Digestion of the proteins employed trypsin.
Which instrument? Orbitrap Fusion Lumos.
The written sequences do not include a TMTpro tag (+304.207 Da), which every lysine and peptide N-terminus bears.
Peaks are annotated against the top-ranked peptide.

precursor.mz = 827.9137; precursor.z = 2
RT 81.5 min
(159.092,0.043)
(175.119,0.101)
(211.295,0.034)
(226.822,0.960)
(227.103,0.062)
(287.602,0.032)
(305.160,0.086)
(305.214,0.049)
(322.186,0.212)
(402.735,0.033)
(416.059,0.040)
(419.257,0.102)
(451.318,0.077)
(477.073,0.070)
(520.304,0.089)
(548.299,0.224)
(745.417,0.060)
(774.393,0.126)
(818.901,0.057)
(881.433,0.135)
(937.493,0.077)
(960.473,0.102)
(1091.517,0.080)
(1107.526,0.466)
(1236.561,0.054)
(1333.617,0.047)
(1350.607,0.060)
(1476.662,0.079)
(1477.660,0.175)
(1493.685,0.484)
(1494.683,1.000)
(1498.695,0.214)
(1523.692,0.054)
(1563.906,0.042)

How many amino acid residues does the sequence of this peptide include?
It has 10 residues.

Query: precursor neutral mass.
It comes to 1653.813 Da, via (m/z − 1.00728) × 2.

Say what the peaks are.
175.119 = y1 +R, 322.186 = y2 +F, 881.433 = y6, 1107.526 = y8 +PE, 1236.561 = y9 +E, 419.257 = b1 +N, 548.299 = b2 +E, 774.393 = b4 +PE, 960.473 = b5 +W, 1091.517 = b6 +M, 305.160 = y2-NH3, 520.304 = a2, 818.901 = prec-H2O++, 159.092 = immonium W, 305.214 = intact tag

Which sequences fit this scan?
NEPEWMLEFR
Confidence: almost certain

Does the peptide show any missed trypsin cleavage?
No, none.

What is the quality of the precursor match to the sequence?
Calc. m/z 827.9146, error -1.0 ppm.